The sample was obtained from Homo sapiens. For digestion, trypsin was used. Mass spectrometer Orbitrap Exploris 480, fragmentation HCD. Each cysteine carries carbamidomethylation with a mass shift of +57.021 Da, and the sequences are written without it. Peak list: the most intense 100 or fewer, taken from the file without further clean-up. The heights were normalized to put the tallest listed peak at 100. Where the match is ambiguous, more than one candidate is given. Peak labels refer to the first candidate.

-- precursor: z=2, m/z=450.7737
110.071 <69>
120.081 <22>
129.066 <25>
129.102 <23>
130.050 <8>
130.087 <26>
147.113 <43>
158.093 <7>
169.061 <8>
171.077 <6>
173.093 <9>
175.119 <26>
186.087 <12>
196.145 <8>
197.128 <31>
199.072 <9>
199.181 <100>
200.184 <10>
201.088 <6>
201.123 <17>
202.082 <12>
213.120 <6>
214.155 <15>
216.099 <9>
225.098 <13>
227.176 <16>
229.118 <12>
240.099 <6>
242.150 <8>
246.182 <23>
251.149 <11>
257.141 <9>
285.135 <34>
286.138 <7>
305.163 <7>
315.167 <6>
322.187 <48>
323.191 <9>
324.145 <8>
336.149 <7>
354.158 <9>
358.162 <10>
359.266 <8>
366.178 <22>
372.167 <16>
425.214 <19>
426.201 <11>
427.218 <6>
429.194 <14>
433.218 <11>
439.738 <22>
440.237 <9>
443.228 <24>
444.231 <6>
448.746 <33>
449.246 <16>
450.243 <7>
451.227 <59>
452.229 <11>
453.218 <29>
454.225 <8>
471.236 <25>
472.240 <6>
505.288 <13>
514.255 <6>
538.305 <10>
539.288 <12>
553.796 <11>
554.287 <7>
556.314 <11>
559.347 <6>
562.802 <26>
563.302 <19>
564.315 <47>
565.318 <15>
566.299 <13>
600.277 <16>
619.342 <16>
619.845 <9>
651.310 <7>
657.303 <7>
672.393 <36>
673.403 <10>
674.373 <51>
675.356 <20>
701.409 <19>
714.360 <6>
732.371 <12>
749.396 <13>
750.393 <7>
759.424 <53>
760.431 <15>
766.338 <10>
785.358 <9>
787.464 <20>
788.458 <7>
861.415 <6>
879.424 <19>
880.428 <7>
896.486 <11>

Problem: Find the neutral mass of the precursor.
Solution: 899.533 Da, from (m/z − 1.00728) × 2.

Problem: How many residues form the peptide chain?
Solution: It contains 8 residues.

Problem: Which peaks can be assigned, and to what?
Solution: 129.102 y1-H2O; 130.087 y1-NH3; 147.113 y1; 199.181 a2; 200.184 a2 iso1; 227.176 b2; 246.182 y2; 559.347 y5; 674.373 y6; 787.464 y7

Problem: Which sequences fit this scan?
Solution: {"IIDLEAVK": 0.99}
Further peaks fit a co-eluting peptide: HFSVEGQLEFR (3+, m/z 450.23): 175.119 y1; 285.135 b2; 322.187 y2; 372.167 b3; 471.236 b4; 564.315 y4; 600.277 b5; 657.303 b6; 749.396 y6; 785.358 b7